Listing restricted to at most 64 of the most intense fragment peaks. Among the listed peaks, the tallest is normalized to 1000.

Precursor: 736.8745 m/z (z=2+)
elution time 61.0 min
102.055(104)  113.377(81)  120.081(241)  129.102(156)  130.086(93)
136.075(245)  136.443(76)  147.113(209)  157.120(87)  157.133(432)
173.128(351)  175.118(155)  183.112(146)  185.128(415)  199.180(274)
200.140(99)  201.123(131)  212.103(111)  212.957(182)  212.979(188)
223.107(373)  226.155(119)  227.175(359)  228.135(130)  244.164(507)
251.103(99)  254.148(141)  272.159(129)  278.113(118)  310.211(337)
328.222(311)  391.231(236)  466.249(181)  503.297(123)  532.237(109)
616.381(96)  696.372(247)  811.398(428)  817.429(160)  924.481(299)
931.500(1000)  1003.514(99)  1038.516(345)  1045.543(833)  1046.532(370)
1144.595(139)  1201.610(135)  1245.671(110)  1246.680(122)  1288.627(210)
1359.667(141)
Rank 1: IASYNIDGTFFPK, probability 0.99
Mods: none
Chemical formula: C70H101N15O20
Error: -0.2 ppm
Backbone bonds with an ion: 10 of 12
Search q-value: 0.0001
Neutral mass: 1471.734 Da
Assigned peaks: {"120.08": "immonium F", "129.10": "y(1)-H2O", "130.09": "y(1)-NH3", "136.08": "immonium Y", "147.11": "y(1)", "157.13": "a(2)", "185.13": "b(2)", "226.16": "y(2)-H2O", "244.16": "y(2)", "254.15": "b(3)-H2O", "272.16": "b(3)", "391.23": "y(3)", "532.24": "b(5)-NH3", "696.37": "y(6)", "811.40": "y(7)", "924.48": "y(8)", "1038.52": "y(9)", "1201.61": "y(10)", "1288.63": "y(11)", "1359.67": "y(12)"}

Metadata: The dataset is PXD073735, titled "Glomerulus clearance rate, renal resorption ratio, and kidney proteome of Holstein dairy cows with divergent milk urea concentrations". Taxon: Bos taurus. Conditions of this sample: strain: German Holstein; material: kidney cortex and medulla; medium: total mixed ration, 15% crude protein. enzyme=trypsin. The measurements were made on Q Exactive HF.